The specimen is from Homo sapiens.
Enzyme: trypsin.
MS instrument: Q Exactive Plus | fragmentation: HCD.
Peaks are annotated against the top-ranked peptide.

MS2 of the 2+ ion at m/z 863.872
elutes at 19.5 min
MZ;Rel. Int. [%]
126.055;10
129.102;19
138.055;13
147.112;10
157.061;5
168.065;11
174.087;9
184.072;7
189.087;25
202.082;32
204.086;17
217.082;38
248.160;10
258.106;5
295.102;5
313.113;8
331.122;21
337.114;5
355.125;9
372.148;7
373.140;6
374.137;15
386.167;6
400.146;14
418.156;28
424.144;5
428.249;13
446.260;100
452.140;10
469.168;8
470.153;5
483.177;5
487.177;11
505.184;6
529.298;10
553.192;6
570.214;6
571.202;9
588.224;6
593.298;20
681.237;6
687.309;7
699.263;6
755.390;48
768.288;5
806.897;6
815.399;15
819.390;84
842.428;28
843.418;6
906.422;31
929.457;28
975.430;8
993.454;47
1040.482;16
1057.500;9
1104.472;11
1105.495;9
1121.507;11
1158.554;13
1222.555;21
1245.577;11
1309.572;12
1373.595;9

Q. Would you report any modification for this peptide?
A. Yep: oxidation on M12.

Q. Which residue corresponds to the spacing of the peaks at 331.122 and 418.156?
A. The residue mass of serine (S) is 87.032, which matches the gap of 87.034.

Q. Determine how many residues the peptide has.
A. Peptide length = 16 residues.

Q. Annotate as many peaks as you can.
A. y1+ +K at 147.112, y2+ +T at 248.160, y4+ +PT at 446.260, y5+ +M[Oxidation] at 593.298, y7+ +PE at 819.390, y8+ +S at 906.422, y9+ +S at 993.454, y10+ +Q at 1121.507, y11+ +T at 1222.555, b2+ +SE at 217.082, b3+ +N at 331.122, b4+ +S at 418.156, b5+ +S at 505.184, y1-H2O+ at 129.102, y4-H2O+ at 428.249, y5-CH4SO+ at 529.298, y7-CH4SO+ at 755.390, y8-CH4SO+ at 842.428, y9-CH4SO+ at 929.457, y11-CH4SO+ at 1158.554, b3-H2O+ at 313.113, b4-H2O+ at 400.146, b5-H2O+ at 487.177, b6-H2O+ at 588.224, a2+ at 189.087, internal-NS-CO at 174.087, internal-NS-H2O at 184.072, internal-NS at 202.082, internal-PEM[Oxidation] at 374.137

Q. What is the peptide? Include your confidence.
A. SENSSTQSSPEM[Oxidation]PTTK
Conf.: very strong